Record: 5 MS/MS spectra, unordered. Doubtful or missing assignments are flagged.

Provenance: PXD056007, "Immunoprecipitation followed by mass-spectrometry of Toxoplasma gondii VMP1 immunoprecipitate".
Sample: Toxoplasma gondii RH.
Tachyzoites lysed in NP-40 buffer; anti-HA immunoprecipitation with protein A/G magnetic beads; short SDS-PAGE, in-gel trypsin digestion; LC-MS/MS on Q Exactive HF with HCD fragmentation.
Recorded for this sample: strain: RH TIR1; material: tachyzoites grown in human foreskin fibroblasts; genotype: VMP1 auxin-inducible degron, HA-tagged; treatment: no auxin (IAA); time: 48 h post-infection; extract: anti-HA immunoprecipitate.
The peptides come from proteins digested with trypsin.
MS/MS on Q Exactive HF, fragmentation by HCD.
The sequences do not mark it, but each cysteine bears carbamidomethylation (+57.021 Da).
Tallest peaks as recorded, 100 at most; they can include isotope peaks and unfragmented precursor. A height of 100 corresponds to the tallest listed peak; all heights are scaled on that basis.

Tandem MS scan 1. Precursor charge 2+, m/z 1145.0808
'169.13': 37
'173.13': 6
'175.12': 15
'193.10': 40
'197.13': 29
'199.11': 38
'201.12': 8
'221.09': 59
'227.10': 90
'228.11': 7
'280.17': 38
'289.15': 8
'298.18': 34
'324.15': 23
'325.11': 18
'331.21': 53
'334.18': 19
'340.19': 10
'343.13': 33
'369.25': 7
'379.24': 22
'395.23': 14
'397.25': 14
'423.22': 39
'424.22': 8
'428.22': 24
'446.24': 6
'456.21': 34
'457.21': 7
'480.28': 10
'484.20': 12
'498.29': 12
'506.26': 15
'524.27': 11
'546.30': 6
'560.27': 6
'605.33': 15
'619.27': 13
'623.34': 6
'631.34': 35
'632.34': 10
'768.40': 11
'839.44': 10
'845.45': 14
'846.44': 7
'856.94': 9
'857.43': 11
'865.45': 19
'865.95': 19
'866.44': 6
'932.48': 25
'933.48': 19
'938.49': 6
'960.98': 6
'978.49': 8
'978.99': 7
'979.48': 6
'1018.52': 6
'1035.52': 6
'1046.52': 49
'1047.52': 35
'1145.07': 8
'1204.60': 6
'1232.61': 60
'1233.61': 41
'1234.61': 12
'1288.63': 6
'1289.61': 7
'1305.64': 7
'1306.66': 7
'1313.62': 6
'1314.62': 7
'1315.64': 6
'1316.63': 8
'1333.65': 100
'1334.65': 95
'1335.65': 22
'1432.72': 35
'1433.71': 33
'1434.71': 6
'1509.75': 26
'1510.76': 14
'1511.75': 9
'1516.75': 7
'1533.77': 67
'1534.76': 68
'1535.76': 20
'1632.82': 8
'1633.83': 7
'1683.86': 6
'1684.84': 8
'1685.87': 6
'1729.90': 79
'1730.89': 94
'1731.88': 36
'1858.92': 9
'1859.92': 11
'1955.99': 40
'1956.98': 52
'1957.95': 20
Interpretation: no reliable match

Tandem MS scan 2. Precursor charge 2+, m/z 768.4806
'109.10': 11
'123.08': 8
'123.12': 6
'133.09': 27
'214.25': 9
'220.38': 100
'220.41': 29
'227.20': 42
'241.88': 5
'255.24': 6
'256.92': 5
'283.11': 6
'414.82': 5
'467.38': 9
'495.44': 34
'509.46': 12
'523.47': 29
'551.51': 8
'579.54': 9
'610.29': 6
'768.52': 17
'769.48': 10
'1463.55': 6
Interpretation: none found

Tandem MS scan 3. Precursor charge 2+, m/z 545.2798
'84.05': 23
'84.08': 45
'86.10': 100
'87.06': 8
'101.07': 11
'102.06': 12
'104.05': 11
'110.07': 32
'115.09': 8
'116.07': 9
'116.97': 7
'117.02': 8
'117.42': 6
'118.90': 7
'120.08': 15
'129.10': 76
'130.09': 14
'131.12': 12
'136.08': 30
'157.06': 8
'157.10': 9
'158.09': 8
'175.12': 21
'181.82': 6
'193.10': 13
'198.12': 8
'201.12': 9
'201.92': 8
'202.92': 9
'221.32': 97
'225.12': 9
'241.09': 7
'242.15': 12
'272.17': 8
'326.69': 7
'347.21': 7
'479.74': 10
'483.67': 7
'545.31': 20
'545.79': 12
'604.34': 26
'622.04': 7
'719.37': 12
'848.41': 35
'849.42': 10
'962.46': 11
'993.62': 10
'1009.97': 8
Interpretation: IQEDGSLTAR 85%; or anything else 15%
Mods: none
Intensity explained: 34%
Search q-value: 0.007
Protein: Myosin F (BN1205_029490, B9QML2)
Ion assignments:
* 84.05 = immonium E-H2O
* 86.10 = immonium L/I
* 101.07 = immonium Q
* 102.06 = immonium E
* 158.09 = y1-NH3
* 175.12 = y1
* 225.12 = b2-NH3
* 242.15 = b2
* 347.21 = y3
* 479.74 = y9-H2O^2
* 604.34 = y6
* 719.37 = y7
* 848.41 = y8

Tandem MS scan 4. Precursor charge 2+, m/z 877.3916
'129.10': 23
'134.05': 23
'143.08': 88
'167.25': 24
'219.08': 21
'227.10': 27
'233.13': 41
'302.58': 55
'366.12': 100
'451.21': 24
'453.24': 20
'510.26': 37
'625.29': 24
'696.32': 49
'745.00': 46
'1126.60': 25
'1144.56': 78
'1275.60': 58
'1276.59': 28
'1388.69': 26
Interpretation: SMM(ox)IMTSFIADTFDK 90%
Mods: oxidation on M3
Intensity explained: 51%
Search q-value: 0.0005
Ion assignments:
* 129.10 = y1-H2O
* 219.08 = b2
* 366.12 = b3
* 510.26 = y4
* 625.29 = y5
* 696.32 = y6
* 1144.56 = y10
* 1275.60 = y11
* 1388.69 = y12

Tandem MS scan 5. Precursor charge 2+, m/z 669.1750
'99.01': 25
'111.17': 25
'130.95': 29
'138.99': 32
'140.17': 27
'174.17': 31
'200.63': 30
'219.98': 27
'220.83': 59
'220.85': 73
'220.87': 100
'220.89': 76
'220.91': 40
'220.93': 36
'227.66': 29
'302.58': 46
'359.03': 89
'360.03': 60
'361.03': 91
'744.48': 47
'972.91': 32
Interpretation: unassigned